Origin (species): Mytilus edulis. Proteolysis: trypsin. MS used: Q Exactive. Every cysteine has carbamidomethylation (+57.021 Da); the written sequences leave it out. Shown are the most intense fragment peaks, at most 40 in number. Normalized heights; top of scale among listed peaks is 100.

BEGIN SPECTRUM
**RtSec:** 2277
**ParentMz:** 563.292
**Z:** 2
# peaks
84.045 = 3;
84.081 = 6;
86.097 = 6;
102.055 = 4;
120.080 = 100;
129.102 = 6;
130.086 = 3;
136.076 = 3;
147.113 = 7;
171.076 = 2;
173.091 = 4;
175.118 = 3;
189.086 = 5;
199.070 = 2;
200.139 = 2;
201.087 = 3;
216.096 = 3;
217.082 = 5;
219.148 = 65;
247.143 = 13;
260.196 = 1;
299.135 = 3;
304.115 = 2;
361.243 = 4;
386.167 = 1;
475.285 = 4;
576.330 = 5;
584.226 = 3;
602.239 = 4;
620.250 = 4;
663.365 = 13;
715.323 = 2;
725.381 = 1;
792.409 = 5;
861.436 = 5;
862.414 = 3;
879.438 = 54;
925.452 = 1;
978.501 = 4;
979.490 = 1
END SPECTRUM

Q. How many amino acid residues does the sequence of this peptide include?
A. 10 residues in total.

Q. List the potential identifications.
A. FVSESTNTLK [0.99]

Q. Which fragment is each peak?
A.
147.113: y1
260.196: y2
361.243: y3
475.285: y4
576.330: y5
663.365: y6
792.409: y7
879.438: y8
978.501: y9
247.143: b2
129.102: y1-H2O
130.086: y1-NH3
861.436: y8-H2O
862.414: y8-NH3
219.148: a2
171.076: internal ST-H2O
189.086: internal ST
199.070: internal SE-H2O
216.096: internal TN
217.082: internal SE
304.115: internal SES
84.045: imm E-H2O
84.081: imm K-NH3
86.097: imm L/I
102.055: imm E
120.080: imm F

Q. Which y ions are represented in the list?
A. y1, y2, y3, y4, y5, y6, y7, y8 and y9.

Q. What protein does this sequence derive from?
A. Uncharacterized protein (MEDL_56322, A0A8S3UD98), residues 99 to 108.

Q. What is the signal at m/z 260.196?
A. m/z 260.196 represents y2, namely the last 2 residues (LK), charge 1+.

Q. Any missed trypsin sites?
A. No missed sites.